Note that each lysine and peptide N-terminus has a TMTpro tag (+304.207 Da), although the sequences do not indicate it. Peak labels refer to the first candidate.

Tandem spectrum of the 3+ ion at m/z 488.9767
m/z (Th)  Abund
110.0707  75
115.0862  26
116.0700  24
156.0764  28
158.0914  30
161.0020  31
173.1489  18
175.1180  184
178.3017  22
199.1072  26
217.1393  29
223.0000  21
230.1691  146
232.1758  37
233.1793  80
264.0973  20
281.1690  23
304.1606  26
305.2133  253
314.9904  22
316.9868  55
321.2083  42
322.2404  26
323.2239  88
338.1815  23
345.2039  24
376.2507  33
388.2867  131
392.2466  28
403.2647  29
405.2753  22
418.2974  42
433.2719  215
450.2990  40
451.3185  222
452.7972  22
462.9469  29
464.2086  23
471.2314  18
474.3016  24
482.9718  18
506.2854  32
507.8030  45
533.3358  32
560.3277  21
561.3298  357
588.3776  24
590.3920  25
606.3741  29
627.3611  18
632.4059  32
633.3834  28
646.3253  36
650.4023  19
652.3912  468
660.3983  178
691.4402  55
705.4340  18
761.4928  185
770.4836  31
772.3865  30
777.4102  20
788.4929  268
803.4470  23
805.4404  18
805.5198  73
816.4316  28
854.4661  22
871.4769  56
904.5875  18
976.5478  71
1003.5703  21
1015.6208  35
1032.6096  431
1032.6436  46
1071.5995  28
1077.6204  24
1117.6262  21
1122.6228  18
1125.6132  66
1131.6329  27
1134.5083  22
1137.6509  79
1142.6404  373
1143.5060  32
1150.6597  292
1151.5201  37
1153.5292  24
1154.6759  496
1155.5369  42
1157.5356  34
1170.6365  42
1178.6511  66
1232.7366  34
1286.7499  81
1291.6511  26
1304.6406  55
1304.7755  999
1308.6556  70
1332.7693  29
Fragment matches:
451.3185 y1
805.5198 y4
403.2647 y4++
904.5875 y5
452.7972 y5++
1032.6436 y6
433.2719 b1
561.3298 b2
660.3983 b3
507.8030 b6++
590.3920 y2-NH3
691.4402 y3-NH3
788.4929 y4-NH3
1015.6208 y6-NH3
405.2753 a1
533.3358 a2
632.4059 a3
482.9718 precursor-H2O+++
305.2133 tag ion
ID: QQVPTRK, probability 95%
Molecular formula: C52[13C]14H115N15[15N]4O17
Calculated monoisotopic mass: 1463.9069 Da
Bond coverage: 4 of 6
Protein: Translation initiation factor eIF2B subunit delta (Eif2b4, Q61749)
Location: 166-172
Organism: Mus musculus
Neutral mass: 1463.908 Da
Order not fixed by the main ion series: P4-R6

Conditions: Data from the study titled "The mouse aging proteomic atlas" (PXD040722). Derived from Mus musculus. The protease here was trypsin. The instrument was Orbitrap Fusion Lumos.